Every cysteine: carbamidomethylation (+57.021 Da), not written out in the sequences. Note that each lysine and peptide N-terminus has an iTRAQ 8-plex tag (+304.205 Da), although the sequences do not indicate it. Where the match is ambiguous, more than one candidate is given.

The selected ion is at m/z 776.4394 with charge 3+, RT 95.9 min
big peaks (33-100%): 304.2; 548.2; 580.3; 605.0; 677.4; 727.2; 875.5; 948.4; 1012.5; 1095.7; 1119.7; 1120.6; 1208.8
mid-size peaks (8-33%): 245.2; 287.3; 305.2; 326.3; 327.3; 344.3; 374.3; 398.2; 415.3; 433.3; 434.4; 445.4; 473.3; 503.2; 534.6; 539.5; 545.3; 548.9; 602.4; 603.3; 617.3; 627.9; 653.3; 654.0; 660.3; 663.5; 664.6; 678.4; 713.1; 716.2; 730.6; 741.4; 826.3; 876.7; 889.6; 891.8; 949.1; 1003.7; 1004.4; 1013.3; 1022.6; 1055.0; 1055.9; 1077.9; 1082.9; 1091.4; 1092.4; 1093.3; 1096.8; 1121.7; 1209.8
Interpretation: QLAILTELPFVVPFEER and a sodium ion in place of a proton (+21.982 Da), position not fixed by the fragments
ID confidence: probable
Fragment ions: 304.2 is y2, 433.3 is b1 or y3, 580.3 is y4, 605.0 is b8²⁺, 617.3 is b3 or y10²⁺, 660.3 is y5-NH3, 677.4 is y5, 678.4 is y5 isotope, 727.2 is b10²⁺, 730.6 is b4, 826.3 is b12²⁺, 875.5 is y7, 876.7 is y7 isotope, 891.8 is y15²⁺, 948.4 is y16²⁺ or b14²⁺, 1003.7 is b15-H2O²⁺, 1012.5 is b15²⁺, 1022.6 is y8, 1095.7 is b7, 1096.8 is b7 isotope, 1119.7 is y9, 1120.6 is y9 isotope, 1208.8 is b8, 1209.8 is b8 isotope

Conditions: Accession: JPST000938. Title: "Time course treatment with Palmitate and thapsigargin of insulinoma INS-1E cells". This sample is of Rattus rattus origin. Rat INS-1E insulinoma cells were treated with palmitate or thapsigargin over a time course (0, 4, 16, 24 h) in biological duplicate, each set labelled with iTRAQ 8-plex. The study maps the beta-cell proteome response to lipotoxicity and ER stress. Recorded for this sample: material: INS-1E insulinoma cells; strain: INS-1E. The digestion used trypsin. Tandem mass spectra were obtained on LTQ Orbitrap Velos by means of CID fragmentation. Fragment m/z values are accurate only to about 0.5.